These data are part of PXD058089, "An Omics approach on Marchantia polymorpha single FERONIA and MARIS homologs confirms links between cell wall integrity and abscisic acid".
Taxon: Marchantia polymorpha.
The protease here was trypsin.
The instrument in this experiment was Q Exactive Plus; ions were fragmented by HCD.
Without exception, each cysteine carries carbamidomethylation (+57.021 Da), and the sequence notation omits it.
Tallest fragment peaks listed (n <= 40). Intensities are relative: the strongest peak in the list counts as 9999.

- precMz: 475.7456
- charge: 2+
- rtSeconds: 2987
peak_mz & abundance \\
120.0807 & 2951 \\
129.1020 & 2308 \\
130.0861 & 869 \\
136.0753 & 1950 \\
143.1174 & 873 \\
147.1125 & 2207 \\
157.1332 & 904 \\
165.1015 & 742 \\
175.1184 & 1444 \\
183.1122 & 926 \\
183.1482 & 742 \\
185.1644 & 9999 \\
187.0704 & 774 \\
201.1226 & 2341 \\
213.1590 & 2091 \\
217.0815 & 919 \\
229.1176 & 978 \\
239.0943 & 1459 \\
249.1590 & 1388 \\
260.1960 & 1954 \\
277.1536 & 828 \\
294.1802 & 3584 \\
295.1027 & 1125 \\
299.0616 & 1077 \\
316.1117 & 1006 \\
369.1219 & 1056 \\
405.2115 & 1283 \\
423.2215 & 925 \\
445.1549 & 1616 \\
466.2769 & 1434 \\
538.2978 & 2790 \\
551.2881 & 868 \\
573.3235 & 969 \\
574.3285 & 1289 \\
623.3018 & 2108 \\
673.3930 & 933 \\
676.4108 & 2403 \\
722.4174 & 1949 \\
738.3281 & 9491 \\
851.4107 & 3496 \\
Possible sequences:
#1 VLDAEEFK (0.99)
Molecular formula: C43H67N9O15
Explained intensity: 63%
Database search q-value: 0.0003
Stretches of unproven order: A4-E5
Matched peaks:
imm(F)	120.0807
y1-H2O	129.1020
y1-NH3	130.0861
y1	147.1125
a2	185.1644
int DA	187.0704
int LD-CO	201.1226
b2	213.1590
int LD	229.1176
y2-NH3	277.1536
y2	294.1802
int DAE	316.1117
y3-H2O	405.2115
y3	423.2215
int DAEE	445.1549
y5	623.3018
y6	738.3281
y7	851.4107